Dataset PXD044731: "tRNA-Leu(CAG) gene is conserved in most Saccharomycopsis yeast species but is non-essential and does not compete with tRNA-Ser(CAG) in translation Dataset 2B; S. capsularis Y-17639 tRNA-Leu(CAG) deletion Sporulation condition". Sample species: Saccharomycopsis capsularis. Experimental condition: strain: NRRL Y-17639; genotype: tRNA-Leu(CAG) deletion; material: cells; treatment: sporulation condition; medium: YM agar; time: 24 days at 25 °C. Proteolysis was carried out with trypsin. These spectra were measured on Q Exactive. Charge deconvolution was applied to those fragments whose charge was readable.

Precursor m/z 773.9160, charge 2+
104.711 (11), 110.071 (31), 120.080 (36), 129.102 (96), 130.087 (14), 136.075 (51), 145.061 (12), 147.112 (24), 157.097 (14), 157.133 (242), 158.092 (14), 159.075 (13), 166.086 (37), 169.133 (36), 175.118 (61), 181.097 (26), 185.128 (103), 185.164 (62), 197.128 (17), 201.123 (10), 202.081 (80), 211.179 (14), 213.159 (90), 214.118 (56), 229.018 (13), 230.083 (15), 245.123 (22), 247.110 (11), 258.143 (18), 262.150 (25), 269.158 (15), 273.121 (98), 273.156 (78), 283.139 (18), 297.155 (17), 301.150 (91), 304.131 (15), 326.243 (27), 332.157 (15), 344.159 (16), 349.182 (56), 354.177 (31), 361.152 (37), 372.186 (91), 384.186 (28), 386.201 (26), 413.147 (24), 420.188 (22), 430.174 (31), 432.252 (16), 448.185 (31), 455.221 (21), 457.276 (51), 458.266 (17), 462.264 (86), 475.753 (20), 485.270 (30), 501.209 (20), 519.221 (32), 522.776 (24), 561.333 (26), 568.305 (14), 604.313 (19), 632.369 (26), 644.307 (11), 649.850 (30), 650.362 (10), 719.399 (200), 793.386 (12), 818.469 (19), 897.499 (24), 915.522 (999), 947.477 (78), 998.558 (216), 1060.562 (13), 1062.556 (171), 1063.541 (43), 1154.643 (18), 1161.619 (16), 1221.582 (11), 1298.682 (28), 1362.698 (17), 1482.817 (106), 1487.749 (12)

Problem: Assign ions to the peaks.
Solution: y1 = 175.12; y2 = 262.15; y3 = 349.18; y4 = 462.26; y5 = 561.33; y6 = 632.37; y7 = 719.40; y8 = 818.47; y9 = 915.52; y9++ = 458.27; y10 = 1062.56; y11 = 1161.62; y14 = 1362.70; b2 = 185.13; b5 = 386.20; b6 = 485.27; y1-NH3 = 158.09; y2-NH3 = 245.12; y3-NH3 = 332.16; y10-CH4SO = 998.56; y10-H2O++ = 522.78; y12-CH4SO = 1154.64; b7-CH4SO = 568.31; a2 = 157.13; a6 = 457.28; int. GV-CO = 129.10; int. SG = 145.06; int. GV = 157.10; int. SA = 159.08; int. PV-CO = 169.13; int. VL-CO = 185.16; int. PV = 197.13; int. IS = 201.12; int. SGG = 202.08; int. VL = 213.16; int. GGV = 214.12; int. VM(ox) = 247.11; int. ISG = 258.14; int. SGGV = 301.15; int. GVM(ox) = 304.13; int. GGVM(ox) = 361.15

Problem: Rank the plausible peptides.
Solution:
1) AISGGVM(ox)PVSAVLSSR - 0.99

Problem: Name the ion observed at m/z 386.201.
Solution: Peak m/z 386.201 -> b5: the first 5 residues (AISGG), charge 1+.